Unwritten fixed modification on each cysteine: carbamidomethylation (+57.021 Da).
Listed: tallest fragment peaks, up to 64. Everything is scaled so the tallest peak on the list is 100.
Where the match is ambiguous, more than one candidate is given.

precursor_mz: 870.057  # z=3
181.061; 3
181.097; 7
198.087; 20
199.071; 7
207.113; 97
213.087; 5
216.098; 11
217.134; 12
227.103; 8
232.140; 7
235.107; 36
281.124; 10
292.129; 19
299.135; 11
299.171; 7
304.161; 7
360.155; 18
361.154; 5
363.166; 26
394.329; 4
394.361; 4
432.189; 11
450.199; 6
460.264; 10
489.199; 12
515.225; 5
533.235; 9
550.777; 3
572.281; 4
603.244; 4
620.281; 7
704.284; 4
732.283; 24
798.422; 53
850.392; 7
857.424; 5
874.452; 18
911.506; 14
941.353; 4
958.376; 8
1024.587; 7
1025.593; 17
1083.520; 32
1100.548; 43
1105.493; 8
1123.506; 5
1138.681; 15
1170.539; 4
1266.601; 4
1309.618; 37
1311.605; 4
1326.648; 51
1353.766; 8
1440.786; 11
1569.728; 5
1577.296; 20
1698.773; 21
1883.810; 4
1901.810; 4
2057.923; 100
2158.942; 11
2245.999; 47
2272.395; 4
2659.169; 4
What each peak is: {"internal-QS-18": 198.087, "a2": 207.113, "internal-QS": 216.098, "internal-EP": 227.103, "b2": 235.107, "internal-YQ": 292.129, "y2": 304.161, "internal-PFD": 360.155, "b3": 363.166, "b4-18": 432.189, "b4": 450.199, "y3": 460.264, "internal-PFDE": 489.199, "b5-18": 533.235, "y8(2+)": 550.777, "y4-17": 572.281, "internal-PFDEN": 603.244, "internal-PFDENE": 732.283, "y6-17": 857.424, "y6": 874.452, "y8-17": 1083.520, "y8": 1100.548, "y18(2+)": 1123.506, "y10-17": 1309.618, "y10": 1326.648, "y12": 1569.728, "y13": 1698.773, "y16": 2057.923, "y18": 2245.999}
Possible peptides: {"AYQSTPFDENEPEPEWVERER": "99%"}
Mods: none | Calculated monoisotopic mass: 2607.1514 Da | Matched intensity: 69% | Cleavages seen: 11 of 20 | Protein match: Reticulocalbin-3 (A0A3Q0KPD3) | Protein's organism: Schistosoma mansoni | Observed mass: 2607.149 Da | Stretches of unproven order: A1-Y2, P6-D8, N10-E11, P12-E13, P14-E15, W16-E18, E20-R21
Likely interfering peptide: NALSSQIIIPQNQVGR [z=2] - y2 232.140, b3 299.171, y7 798.422, y8 911.506, y9 1024.587

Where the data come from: The analysed material came from Schistosoma mansoni. Conditions of this sample: material: esophageal fragment; time: adult, 45 days after mouse infection. The digest was prepared with trypsin.